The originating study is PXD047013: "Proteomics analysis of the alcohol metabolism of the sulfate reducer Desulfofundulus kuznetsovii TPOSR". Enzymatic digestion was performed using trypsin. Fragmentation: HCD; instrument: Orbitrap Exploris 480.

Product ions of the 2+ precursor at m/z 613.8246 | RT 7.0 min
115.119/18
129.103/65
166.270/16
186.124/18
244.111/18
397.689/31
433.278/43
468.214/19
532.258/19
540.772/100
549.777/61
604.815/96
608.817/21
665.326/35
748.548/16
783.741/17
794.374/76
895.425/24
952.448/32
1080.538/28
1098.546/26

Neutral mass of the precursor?
Applying (m/z − 1.00728) × 2 yields 1225.635 Da.

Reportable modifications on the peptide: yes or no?
None.

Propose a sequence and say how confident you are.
{"RWANHETGKK": "very high"}

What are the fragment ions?
m/z 129.10: y1-H2O
m/z 186.12: int(GK)
m/z 397.69: b6++
m/z 433.28: y4
m/z 468.21: b8-NH3++
m/z 532.26: b9-NH3++
m/z 540.77: b9++
m/z 604.82: precursor-H2O++
m/z 665.33: b5
m/z 794.37: b6
m/z 895.43: b7
m/z 952.45: b8
m/z 1080.54: b9

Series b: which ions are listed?
b5, b6, b7, b8 and b9.

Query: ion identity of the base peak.
The ion b9++ accounts for m/z 540.772: the first 9 residues (RWANHETGK), charge 2+.

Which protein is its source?
Flavorubredoxin (SAMN02745219_01640, A0A1M6G5M6, Desulfofundulus thermosubterraneus), residues 239 to 248.

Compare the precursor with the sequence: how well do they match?
The theoretical value, m/z 613.8231, yields a relative error of +2.5 ppm.